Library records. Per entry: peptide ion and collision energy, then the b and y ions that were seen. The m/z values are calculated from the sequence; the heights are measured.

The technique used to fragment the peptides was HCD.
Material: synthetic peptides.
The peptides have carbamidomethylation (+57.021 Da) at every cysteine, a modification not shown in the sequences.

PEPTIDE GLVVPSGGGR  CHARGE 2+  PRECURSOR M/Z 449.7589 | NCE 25
171.113: 0.097 (b2)
175.119: 0.002 (y1)
265.638: 0.208 (y6^2)
270.181: 0.544 (b3)
315.172: 0.085 (y7^2)
346.183: 0.008 (y4)
364.706: 0.004 (y8^2)
369.250: 0.113 (b4)
433.215: 0.027 (y5)
530.268: 1.000 (y6)
629.337: 0.177 (y7)
728.405: 0.067 (y8)

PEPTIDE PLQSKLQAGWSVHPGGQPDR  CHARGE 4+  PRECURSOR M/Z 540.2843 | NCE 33
175.119: 0.203 (y1)
211.144: 0.142 (b2)
290.146: 0.006 (y2)
334.211: 0.008 (b6^2)
339.203: 0.094 (b3)
363.680: 0.468 (y7^2)
387.199: 0.105 (y3)
398.240: 0.007 (b7^2)
426.235: 0.036 (b4)
432.210: 0.121 (y8^2)
478.261: 0.011 (b13^3)
481.744: 0.010 (y9^2)
515.257: 0.010 (y4)
525.260: 0.076 (y10^2)
554.330: 0.033 (b5)
572.279: 0.087 (y5)
578.301: 0.040 (y16^3)
598.825: 0.032 (b11^2)
607.311: 0.051 (y17^3)
618.299: 0.035 (y11^2)
629.300: 0.298 (y6)
646.810: 0.118 (y12^2)
648.359: 0.023 (b12^2)
649.998: 0.068 (y18^3)
682.329: 0.184 (y13^2)
687.692: 0.132 (y19^3)
716.888: 0.008 (b13^2)
726.353: 1.000 (y7)
746.358: 0.073 (y14^2)
802.900: 0.102 (y15^2)
863.412: 0.154 (y8)
866.948: 0.027 (y16^2)
910.464: 0.077 (y17^2)
962.480: 0.027 (y9)
1049.512: 0.052 (y10)
1292.613: 0.011 (y12)
1295.711: 0.010 (b12)

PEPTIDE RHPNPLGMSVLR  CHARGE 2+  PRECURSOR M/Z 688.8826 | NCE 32
175.119: 0.890 (y1)
294.167: 0.301 (b2)
358.204: 0.085 (b6^2)
386.714: 0.109 (b7^2)
436.755: 0.052 (y8^2)
452.235: 0.067 (b8^2)
495.751: 0.132 (b9^2)
505.263: 0.182 (b4)
542.303: 0.066 (y10^2)
545.285: 0.042 (b10^2)
601.827: 0.240 (b11^2)
602.316: 0.119 (b5)
610.832: 0.290 (y11^2)
662.365: 0.123 (y6)
715.400: 0.073 (b6)
772.421: 0.070 (b7)
775.449: 0.048 (y7)
872.502: 0.341 (y8)
986.545: 0.140 (y9)
990.494: 0.061 (b9)
1083.598: 1.000 (y10)
1089.562: 0.202 (b10)
1202.646: 0.308 (b11)
1220.657: 0.577 (y11)

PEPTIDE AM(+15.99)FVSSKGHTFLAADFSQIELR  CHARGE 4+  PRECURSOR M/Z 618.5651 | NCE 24
175.119: 0.081 (y1)
219.080: 0.072 (b2)
265.668: 0.076 (y4^2)
288.203: 0.122 (y2)
329.698: 0.034 (y5^2)
366.148: 0.058 (b3)
373.214: 0.092 (y6^2)
417.246: 0.445 (y3)
446.748: 0.033 (y7^2)
465.217: 0.060 (b4)
488.915: 0.025 (b14^3)
527.257: 0.148 (b15^3)
530.330: 0.640 (y4)
575.299: 0.036 (y10^2)
605.290: 0.188 (b11^2)
605.291: 0.188 (b17^3)
658.388: 0.324 (y5)
661.832: 0.071 (b12^2)
697.350: 0.139 (b13^2)
732.869: 0.162 (b14^2)
745.420: 0.286 (y6)
790.382: 1.000 (b15^2)
863.917: 0.221 (b16^2)
907.433: 0.058 (b17^2)
971.462: 0.115 (b18^2)

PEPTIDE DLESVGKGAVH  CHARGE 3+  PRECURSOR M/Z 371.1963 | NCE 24
156.077: 0.743 (y1)
229.118: 0.179 (b2)
255.145: 0.048 (y2)
256.153: 0.019 (y5^2)
284.664: 0.170 (y6^2)
326.182: 0.014 (y3)
334.198: 0.237 (y7^2)
358.161: 0.014 (b3)
365.193: 0.012 (b7^2)
377.714: 0.519 (y8^2)
383.204: 0.248 (y4)
442.235: 1.000 (y9^2)
498.777: 0.079 (y10^2)
511.299: 0.040 (y5)
568.320: 0.347 (y6)
667.389: 0.082 (y7)
754.421: 0.046 (y8)

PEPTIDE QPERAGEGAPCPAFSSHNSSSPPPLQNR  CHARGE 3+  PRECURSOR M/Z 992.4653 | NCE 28
175.119: 0.075 (y1)
226.119: 0.058 (b2)
289.162: 0.065 (y2)
362.709: 0.025 (y6^2)
411.235: 0.075 (y7^2)
417.220: 0.046 (y3)
577.256: 0.028 (b11^2)
627.357: 0.095 (y5)
639.321: 0.024 (b6)
661.301: 0.035 (b13^2)
667.334: 0.170 (y12^2)
710.850: 0.055 (y13^2)
724.410: 0.226 (y6)
754.366: 0.064 (y14^2)
768.363: 0.078 (b7)
821.463: 1.000 (y7)
827.900: 0.058 (y15^2)
863.419: 0.044 (y16^2)
890.397: 0.092 (b17^2)
896.422: 0.238 (b9)
908.495: 0.300 (y8)
911.945: 0.183 (y17^2)
947.418: 0.092 (b18^2)
990.935: 0.070 (b19^2)
991.961: 0.222 (y18^2)
995.527: 0.245 (y9)
1034.451: 0.051 (b20^2)
1040.487: 0.129 (y19^2)
1077.967: 0.082 (b21^2)
1082.559: 0.390 (y10)
1104.516: 0.043 (y21^2)
1126.493: 0.029 (b22^2)
1153.505: 0.146 (b11)
1196.602: 0.360 (y11)
1321.595: 0.083 (b13)
1333.661: 0.081 (y12)
1344.117: 0.056 (b26^2)
1420.693: 0.052 (y13)
1468.664: 0.070 (b14)
1507.725: 0.073 (y14)
1555.696: 0.052 (b15)
1642.728: 0.075 (b16)
1654.793: 0.063 (y15)

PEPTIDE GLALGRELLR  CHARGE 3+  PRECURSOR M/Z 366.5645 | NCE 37
171.113: 0.434 (b2)
175.119: 1.000 (y1)
242.150: 0.109 (b3)
288.203: 0.144 (y2)
372.230: 0.224 (y6^2)
401.287: 0.180 (y3)
428.772: 0.192 (y7^2)
464.290: 0.631 (y8^2)
530.330: 0.203 (y4)

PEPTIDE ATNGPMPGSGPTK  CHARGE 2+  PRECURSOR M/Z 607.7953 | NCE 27
147.113: 0.091 (y1)
173.092: 0.112 (b2)
287.135: 0.033 (b3)
344.156: 0.161 (b4)
402.235: 0.031 (y4)
436.221: 0.170 (y9^2)
464.731: 0.067 (y10^2)
489.267: 0.026 (y5)
521.753: 0.183 (y11^2)
546.288: 0.027 (y6)
643.341: 1.000 (y7)
774.381: 0.085 (y8)
871.434: 0.523 (y9)
928.456: 0.448 (y10)
1042.499: 0.196 (y11)

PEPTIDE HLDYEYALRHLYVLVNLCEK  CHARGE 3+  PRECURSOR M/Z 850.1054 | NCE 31
147.113: 0.143 (y1)
251.150: 1.000 (b2)
276.155: 0.120 (y2)
366.177: 0.193 (b3)
436.186: 0.371 (y3)
529.241: 0.073 (b4)
549.270: 0.160 (y4)
581.288: 0.097 (b9^2)
649.817: 0.163 (b10^2)
658.283: 0.109 (b5)
663.313: 0.324 (y5)
706.359: 0.222 (b11^2)
762.381: 0.159 (y6)
772.424: 0.036 (y12^2)
787.891: 0.313 (b12^2)
821.346: 0.036 (b6)
837.425: 0.445 (b13^2)
864.485: 0.068 (y14^2)
875.466: 0.294 (y7)
892.384: 0.031 (b7)
893.967: 0.357 (b14^2)
943.502: 0.151 (b15^2)
946.017: 0.182 (y15^2)
974.534: 0.108 (y8)
1000.523: 0.237 (b16^2)
1005.468: 0.031 (b8)
1010.538: 0.102 (y16^2)
1057.065: 0.055 (b17^2)
1092.070: 0.277 (y17^2)
1137.080: 0.027 (b18^2)
1137.597: 0.176 (y9)
1149.583: 0.930 (y18^2)
1161.569: 0.103 (b9)
1201.602: 0.016 (b19^2)
1206.125: 0.358 (y19^2)
1250.681: 0.030 (y10)
1298.628: 0.016 (b10)
1387.740: 0.040 (y11)

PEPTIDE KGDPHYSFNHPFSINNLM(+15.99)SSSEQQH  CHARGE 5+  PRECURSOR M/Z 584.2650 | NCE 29
156.077: 0.562 (y1)
186.124: 0.013 (b2)
268.135: 0.041 (b5^2)
301.151: 1.000 (b3)
314.638: 0.018 (y5^2)
349.666: 0.023 (b6^2)
358.154: 0.021 (y6^2)
393.182: 0.023 (b7^2)
401.670: 0.029 (y7^2)
412.194: 0.085 (y3)
475.188: 0.088 (y8^2)
476.555: 0.014 (b12^3)
505.565: 0.155 (b13^3)
523.738: 0.032 (b9^2)
531.730: 0.033 (y9^2)
535.262: 0.076 (b5)
541.237: 0.103 (y4)
543.260: 0.064 (b14^3)
581.274: 0.521 (b15^3)
592.268: 0.113 (b10^2)
619.289: 0.393 (b16^3)
628.269: 0.322 (y5)
640.794: 0.023 (b11^2)
656.983: 0.025 (b17^3)
714.328: 0.093 (b12^2)
715.301: 0.230 (y6)
757.844: 0.115 (b13^2)
802.333: 0.702 (y7)
814.386: 0.161 (b14^2)
871.408: 0.687 (b15^2)
928.429: 0.327 (b16^2)
949.368: 0.250 (y8)